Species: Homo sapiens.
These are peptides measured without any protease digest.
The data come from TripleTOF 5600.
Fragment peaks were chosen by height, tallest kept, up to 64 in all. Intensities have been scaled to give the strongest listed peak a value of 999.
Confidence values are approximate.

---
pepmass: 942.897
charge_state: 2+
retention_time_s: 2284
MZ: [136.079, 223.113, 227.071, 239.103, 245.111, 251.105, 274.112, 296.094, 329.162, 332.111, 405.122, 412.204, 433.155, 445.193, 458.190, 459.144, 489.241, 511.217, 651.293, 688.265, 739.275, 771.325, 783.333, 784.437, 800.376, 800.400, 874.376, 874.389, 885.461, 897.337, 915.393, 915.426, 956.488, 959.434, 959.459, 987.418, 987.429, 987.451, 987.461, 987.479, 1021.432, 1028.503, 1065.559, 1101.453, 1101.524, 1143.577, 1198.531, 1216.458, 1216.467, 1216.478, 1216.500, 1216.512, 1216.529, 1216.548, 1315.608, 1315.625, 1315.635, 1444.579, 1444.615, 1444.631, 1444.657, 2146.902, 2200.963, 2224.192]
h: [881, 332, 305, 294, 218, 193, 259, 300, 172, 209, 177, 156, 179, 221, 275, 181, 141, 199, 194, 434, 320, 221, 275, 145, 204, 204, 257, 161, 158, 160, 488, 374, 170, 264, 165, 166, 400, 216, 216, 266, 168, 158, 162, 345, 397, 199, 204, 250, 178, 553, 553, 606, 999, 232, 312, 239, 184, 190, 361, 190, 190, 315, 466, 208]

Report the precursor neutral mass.
That works out to 1883.779 Da: (m/z − 1.00728) × 2.

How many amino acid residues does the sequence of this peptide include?
Residue count: 15.

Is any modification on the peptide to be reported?
No, nothing to report.

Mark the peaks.
239.103 -> y2, 274.112 -> a2, 332.111 -> int. EDS, 458.190 -> int. NDVE, 688.265 -> b5, 771.325 -> b12-H2O²⁺, 783.333 -> y13-H2O²⁺, 959.434 -> a7, 987.429 -> b7, 1101.453 -> b8, 1216.500 -> b9, 1444.615 -> b11

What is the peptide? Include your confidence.
* DWDDRWINDVEDSYG 99%